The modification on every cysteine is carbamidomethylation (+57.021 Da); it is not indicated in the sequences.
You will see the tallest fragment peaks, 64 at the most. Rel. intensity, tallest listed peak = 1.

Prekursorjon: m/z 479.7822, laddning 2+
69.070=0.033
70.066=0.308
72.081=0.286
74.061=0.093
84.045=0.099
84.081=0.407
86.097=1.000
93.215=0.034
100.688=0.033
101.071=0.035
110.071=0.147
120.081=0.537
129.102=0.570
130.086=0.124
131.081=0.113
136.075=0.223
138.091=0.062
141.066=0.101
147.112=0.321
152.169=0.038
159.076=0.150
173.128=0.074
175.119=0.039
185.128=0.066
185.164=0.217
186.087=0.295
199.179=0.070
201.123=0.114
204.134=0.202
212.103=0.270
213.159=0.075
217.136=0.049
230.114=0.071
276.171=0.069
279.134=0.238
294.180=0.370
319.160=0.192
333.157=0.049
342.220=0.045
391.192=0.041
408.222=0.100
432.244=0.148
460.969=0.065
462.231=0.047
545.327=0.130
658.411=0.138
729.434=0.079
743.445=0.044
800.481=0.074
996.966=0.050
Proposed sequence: ASAALILN(+0.98)GK
Conf.: 99%
Calculated monoisotopic mass: 957.5495 Da; Explained intensity: 49%; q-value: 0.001; Residues whose order the peaks leave open: A1-S2
What each peak is:
69.070=0.033 <?>
70.066=0.308 <?>
72.081=0.286 <?>
74.061=0.093 <?>
84.045=0.099 <?>
84.081=0.407 <imm(K-NH3)>
86.097=1.000 <imm(L/I)>
93.215=0.034 <?>
100.688=0.033 <?>
101.071=0.035 <?>
110.071=0.147 <?>
120.081=0.537 <?>
129.102=0.570 <y1-H2O>
130.086=0.124 <y1-NH3>
131.081=0.113 <a2>
136.075=0.223 <?>
138.091=0.062 <?>
141.066=0.101 <b2-H2O>
147.112=0.321 <y1>
152.169=0.038 <?>
159.076=0.150 <b2>
173.128=0.074 <?>
175.119=0.039 <?>
185.128=0.066 <?>
185.164=0.217 <?>
186.087=0.295 <?>
199.179=0.070 <?>
201.123=0.114 <?>
204.134=0.202 <y2>
212.103=0.270 <b3-H2O>
213.159=0.075 <?>
217.136=0.049 <?>
230.114=0.071 <b3>
276.171=0.069 <?>
279.134=0.238 <?>
294.180=0.370 <?>
319.160=0.192 <y3>
333.157=0.049 <?>
342.220=0.045 <?>
391.192=0.041 <?>
408.222=0.100 <?>
432.244=0.148 <y4>
460.969=0.065 <?>
462.231=0.047 <?>
545.327=0.130 <y5>
658.411=0.138 <y6>
729.434=0.079 <?>
743.445=0.044 <?>
800.481=0.074 <y8>
996.966=0.050 <?>

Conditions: The sample material stems from Flavobacterium johnsoniae. Experimental condition: strain: CJ1827 (streptomycin-resistant derivative of ATCC 17061); material: cell lysate; medium: Casitone Yeast Extract (CYE); extract: anti-GFP co-immunoprecipitation after DSSO cross-linking. The protease here was trypsin. Measurements were performed with Q Exactive Plus as the instrument. Where isotope peaks gave a fragment's charge, it was converted to its singly charged m/z.